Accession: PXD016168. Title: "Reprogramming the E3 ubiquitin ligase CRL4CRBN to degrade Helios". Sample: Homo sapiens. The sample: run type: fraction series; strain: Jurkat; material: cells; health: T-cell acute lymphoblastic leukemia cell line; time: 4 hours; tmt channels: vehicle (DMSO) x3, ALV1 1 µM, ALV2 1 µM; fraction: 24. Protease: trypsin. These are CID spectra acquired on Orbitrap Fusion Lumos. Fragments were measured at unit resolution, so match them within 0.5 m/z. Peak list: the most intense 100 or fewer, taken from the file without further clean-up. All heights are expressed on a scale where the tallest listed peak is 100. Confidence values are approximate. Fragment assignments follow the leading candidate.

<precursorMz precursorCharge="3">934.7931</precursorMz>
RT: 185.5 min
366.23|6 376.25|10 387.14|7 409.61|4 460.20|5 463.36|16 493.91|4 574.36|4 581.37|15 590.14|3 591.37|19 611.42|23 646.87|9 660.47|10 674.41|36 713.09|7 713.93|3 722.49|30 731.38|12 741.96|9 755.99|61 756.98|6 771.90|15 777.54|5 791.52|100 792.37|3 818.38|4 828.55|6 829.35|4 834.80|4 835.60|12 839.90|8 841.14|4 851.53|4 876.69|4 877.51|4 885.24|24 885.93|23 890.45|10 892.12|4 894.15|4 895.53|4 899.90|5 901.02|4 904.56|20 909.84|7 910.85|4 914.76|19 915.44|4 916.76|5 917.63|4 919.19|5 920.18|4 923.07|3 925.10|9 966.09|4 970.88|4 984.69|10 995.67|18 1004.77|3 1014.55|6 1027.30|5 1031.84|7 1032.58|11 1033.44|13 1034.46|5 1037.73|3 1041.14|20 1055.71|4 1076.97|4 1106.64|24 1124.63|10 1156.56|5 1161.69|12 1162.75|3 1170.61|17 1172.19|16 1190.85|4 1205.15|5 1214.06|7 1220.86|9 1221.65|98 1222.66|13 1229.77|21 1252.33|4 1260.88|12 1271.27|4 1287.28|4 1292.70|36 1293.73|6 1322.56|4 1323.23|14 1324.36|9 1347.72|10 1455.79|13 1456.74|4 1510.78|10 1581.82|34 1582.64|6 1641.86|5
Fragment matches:
376.25 → y1
463.36 → y2
591.37 → y3
722.49 → y4
835.60 → y5
995.67 → y6
1124.63 → y7
1221.65 → y8
611.42 → y8++
1292.70 → y9
646.87 → y9++
1455.79 → y10
1641.86 → y11
1172.19 → y17++
1229.77 → y18++
460.20 → b2
731.38 → b4
366.23 → b4++
818.38 → b5
915.44 → b6
1014.55 → b7
581.37 → b8++
1347.72 → b9
674.41 → b9++
1510.78 → b10
755.99 → b10++
1581.82 → b11
791.52 → b11++
839.90 → b12++
904.56 → b13++
984.69 → b14++
1041.14 → b15++
1170.61 → b17++
1214.06 → b18++
574.36 → y3-NH3
885.93 → y12-H2O++
1220.86 → y18-H2O++
1106.64 → b16++ or y7-H2O
1161.69 → b8 or b17-H2O++
1222.66 → y8 isotope
1293.73 → y9 isotope
1456.74 → y10 isotope
1582.64 → b11 isotope
Likeliest peptide: (+229.16)-DDRDSPVFWYAPEC(+57.02)LMQSK(+229.16)
Conf.: 99%
Explained intensity: 70% | Backbone bonds with an ion: 17 of 18 | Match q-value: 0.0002 | Protein match: Tyrosine-protein kinase JAK1 (JAK1, P23458) | Location: 1039-1057 | Taxon: Homo sapiens | Observed mass: 2801.357 Da | Order not shown by the fragments: R3-D4